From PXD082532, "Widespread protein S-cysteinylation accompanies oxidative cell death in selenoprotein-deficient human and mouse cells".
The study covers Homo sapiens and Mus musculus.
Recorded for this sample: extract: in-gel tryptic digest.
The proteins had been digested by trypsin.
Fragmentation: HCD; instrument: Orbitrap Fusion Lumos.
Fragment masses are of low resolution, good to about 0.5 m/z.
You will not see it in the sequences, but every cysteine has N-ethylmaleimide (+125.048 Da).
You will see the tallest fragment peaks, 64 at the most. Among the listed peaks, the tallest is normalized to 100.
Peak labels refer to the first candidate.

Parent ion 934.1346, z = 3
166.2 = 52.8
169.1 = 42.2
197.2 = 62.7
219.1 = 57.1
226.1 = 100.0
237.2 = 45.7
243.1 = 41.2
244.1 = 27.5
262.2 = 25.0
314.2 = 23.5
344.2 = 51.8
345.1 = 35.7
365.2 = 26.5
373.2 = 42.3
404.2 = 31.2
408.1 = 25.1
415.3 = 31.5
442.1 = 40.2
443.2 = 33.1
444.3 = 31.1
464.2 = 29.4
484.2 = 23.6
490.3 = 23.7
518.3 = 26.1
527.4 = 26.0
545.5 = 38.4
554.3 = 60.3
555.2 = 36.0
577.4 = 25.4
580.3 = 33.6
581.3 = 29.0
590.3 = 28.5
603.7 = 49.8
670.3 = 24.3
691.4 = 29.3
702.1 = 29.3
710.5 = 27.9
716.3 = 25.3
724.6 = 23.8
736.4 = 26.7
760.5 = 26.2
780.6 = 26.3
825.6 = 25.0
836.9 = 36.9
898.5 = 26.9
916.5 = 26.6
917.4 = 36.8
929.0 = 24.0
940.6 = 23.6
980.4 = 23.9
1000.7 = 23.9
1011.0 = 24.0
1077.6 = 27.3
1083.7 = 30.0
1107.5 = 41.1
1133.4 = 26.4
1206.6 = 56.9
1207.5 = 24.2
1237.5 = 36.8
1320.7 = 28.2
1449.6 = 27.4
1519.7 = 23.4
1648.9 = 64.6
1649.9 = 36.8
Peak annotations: [(166.2, "y1"), (580.3, "y5"), (780.6, "y7"), (365.2, "b3"), (464.2, "b4"), (736.4, "b7"), (490.3, "b9 2+"), (1107.5, "b10"), (554.3, "b10 2+"), (1206.6, "b11"), (603.7, "b11 2+"), (1519.7, "b14"), (760.5, "b14 2+"), (1648.9, "b15"), (1011.0, "b18 2+"), (518.3, "b5-NH3"), (219.1, "y2-H2O or b2-H2O"), (237.2, "y2 or b2"), (716.3, "b13-NH3 2+ or b13-H2O 2+"), (1207.5, "b11 M+1"), (1649.9, "b15 M+1")]
ID: VHQVANSQDQVLEAEPQFSLPVFAF
ID confidence: 99%
Modifications: none | Elemental formula: C128H190N32O39 | Theoretical neutral mass: 2799.3868 Da | Cleavages seen: 11 of 24 | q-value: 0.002 | Taxon: Homo sapiens | Neutral mass: 2799.382 Da | Residues the ladder does not order: V1-Q3, A5-S7, Q8-D9, L12-A14, P16-F18, S19-L20, P21-A24